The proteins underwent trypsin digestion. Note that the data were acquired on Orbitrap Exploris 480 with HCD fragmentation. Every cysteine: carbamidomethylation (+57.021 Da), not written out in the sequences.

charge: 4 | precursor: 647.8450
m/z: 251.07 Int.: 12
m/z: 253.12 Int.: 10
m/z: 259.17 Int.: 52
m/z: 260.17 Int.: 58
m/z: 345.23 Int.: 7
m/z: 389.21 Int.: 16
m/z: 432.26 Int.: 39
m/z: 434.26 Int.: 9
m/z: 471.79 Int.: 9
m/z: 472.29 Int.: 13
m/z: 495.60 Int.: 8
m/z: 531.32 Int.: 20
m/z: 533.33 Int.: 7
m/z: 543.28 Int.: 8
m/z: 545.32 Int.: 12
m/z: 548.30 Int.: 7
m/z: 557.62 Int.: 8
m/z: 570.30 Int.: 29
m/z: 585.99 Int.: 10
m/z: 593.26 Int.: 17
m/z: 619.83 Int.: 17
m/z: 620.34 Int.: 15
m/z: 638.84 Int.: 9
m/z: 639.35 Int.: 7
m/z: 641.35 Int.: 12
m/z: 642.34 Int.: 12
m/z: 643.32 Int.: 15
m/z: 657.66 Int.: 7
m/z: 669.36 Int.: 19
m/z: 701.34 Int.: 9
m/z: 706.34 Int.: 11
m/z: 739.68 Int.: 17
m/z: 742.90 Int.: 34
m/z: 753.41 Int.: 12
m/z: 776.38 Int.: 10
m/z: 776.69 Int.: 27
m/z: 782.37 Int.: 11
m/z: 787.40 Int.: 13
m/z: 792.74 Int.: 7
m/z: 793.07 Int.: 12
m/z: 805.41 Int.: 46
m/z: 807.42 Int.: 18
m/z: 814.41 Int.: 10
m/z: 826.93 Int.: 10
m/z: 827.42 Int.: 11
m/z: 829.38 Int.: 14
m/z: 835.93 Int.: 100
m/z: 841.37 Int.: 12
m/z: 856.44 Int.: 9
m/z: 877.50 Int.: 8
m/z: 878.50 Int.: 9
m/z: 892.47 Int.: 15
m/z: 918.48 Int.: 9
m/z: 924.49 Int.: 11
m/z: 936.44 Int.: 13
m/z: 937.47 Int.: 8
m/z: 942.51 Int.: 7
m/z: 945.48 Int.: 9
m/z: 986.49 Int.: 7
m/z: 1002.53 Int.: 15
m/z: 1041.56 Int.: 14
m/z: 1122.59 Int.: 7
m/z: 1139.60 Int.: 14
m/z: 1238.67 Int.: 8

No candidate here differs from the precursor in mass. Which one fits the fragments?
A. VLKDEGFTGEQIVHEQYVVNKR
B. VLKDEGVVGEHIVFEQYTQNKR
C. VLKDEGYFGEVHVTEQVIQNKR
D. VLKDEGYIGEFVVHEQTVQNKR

VLKDEGYIGEFVVHEQTVQNKR, candidate D.

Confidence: 0.99
Labelled peaks: 545.32: y4 | 1002.53: y8 | 1139.60: y9 | 570.30: y9^2+ | 1238.67: y10 | 619.83: y10^2+ | 669.36: y11^2+ | 742.90: y12^2+ | 495.60: y12^3+ | 807.42: y13^2+ | 835.93: y14^2+ | 557.62: y14^3+ | 892.47: y15^2+ | 792.74: y20^3+ | 642.34: b6 | 805.41: b7 | 918.48: b8 | 826.93: y14-H2O^2+ | 827.42: y14-NH3^2+ | 787.40: b7-H2O | 793.07: y20^3+ 13C